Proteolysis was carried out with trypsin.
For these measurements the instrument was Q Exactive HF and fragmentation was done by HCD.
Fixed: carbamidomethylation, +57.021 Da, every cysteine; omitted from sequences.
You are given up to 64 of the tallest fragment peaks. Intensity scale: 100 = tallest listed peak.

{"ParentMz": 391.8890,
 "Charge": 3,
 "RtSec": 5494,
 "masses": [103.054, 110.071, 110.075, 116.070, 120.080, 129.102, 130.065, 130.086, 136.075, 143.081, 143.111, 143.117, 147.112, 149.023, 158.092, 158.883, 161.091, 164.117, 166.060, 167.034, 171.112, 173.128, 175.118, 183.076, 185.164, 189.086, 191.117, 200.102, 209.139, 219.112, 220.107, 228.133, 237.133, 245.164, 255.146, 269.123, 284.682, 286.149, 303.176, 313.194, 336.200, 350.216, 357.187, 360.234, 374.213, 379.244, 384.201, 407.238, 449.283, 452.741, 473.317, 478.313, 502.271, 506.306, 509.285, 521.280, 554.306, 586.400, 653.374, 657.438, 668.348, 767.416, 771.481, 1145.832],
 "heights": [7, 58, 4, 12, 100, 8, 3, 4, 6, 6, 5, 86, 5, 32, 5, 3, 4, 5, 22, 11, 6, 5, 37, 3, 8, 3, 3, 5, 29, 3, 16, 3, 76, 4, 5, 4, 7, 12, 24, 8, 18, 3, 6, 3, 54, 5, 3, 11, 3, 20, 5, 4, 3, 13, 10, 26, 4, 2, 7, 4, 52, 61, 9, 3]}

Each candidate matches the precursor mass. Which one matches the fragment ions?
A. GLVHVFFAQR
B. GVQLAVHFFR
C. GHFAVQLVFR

GLVHVFFAQR, option A. Ion types: b and y; matched: 12 for A, 2 for B and 1 for C.

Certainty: 0.99
Matched peaks: 175.118 [y1+], 303.176 [y2+], 374.213 [y3+], 521.280 [y4+], 668.348 [y5+], 767.416 [y6+], 452.741 [y7++], 502.271 [y8++], 171.112 [b2+], 407.238 [b4+], 506.306 [b5+], 653.374 [b6+], 158.092 [y1-NH3+], 286.149 [y2-NH3+], 357.187 [y3-NH3+], 143.117 [a2+], 379.244 [a4+], 478.313 [a5+], 191.117 [internal FA-CO], 200.102 [internal AQ], 209.139 [internal VH-CO], 219.112 [internal FA], 237.133 [internal VH], 336.200 [internal VHV], 350.216 [internal LVH], 384.201 [internal HVF], 449.283 [internal LVHV], 110.071 [imm(H)], 120.080 [imm(F)]